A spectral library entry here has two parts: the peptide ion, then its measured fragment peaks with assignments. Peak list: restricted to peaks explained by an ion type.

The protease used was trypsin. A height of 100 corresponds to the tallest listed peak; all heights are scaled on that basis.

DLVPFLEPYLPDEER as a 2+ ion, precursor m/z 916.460
120.0808 3 immonium F
175.1187 2 y1
201.1248 11 a2
217.1339 13 int PF-CO
245.1290 20 int PF
304.1618 2 y2
328.1881 3 b3
358.2111 13 int PFL
433.2049 3 y3
487.2552 22 int PFLE
645.2838 15 y5
752.8693 19 y12 2+
758.3691 4 y6
1018.4836 100 y8
1147.5270 28 y9
1260.6106 19 y10
1504.7334 35 y12
Certainty: near certain, 99%

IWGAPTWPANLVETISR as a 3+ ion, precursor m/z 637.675
159.0911 63 immonium W
175.1190 26 y1
272.1770 20 a2
357.1922 26 b3
428.2281 25 b4
605.3245 86 y5
704.3942 100 y6
812.4153 38 b7
931.5280 72 y8
1002.5533 35 y9
1099.6125 87 y10
Certainty: near certain, 99%

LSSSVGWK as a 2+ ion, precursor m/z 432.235
129.1012 100 y1-H2O
183.1129 10 b2-H2O
201.1228 13 b2
333.1950 8 y2
390.2127 20 y3
489.2885 6 y4
576.3171 8 y5
663.3455 35 y6
750.3777 66 y7
Certainty: near certain, 99%

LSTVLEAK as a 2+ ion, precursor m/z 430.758
173.1286 100 a2
201.1221 40 b2
218.1491 40 y2
243.1358 15 int LE
284.1583 9 b3-H2O
329.1815 17 y3-H2O
347.1933 18 y3
413.2411 9 int VLEA
460.2778 42 y4
559.3453 26 y5
729.4178 7 y7-H2O
747.4250 77 y7
Certainty: near certain, 99%